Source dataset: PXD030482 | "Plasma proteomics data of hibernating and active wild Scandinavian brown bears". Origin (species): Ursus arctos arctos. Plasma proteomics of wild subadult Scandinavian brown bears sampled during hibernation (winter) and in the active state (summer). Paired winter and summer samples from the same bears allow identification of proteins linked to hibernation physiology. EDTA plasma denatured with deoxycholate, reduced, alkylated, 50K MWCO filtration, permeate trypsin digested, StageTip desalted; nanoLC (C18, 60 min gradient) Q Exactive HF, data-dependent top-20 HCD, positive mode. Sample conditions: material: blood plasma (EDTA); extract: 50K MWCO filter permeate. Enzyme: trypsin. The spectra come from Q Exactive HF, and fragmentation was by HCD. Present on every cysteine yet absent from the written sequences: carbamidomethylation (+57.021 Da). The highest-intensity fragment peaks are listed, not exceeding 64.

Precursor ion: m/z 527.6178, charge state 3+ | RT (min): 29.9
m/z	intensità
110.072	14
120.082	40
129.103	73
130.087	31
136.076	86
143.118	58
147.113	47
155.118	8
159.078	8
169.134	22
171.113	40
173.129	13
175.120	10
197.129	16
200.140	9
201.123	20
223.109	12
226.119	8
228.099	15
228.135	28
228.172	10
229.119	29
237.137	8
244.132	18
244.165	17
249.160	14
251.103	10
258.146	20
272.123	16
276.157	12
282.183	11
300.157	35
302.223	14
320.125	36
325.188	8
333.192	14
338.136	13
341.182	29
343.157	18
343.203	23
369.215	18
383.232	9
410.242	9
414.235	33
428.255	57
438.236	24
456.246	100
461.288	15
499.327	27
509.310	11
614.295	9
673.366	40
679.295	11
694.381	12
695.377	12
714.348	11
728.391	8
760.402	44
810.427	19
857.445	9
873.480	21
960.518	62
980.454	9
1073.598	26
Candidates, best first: {"VASSYLSLSPDKWK": "99%"}
Modifications: none
Chemical formula: C73H113N17O22
Share of listed intensity explained: 43%
Bonds covered: 10 of 13
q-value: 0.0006
Specificity: one end was not made by the enzyme
Residues the ladder does not order: V1-A2, S4-Y5, P10-D11
Ions assigned:
y1-H2O: 129.103
y1-NH3: 130.087
imm. Y: 136.076
a2: 143.118
y1: 147.113
b2: 171.113
b3: 258.146
internal SSY-H2O: 320.125
y2: 333.192
internal SSY: 338.136
internal PDK: 341.182
y3: 461.288
y5: 673.366
y6: 760.402
y7: 873.480
y8: 960.518
y9: 1073.598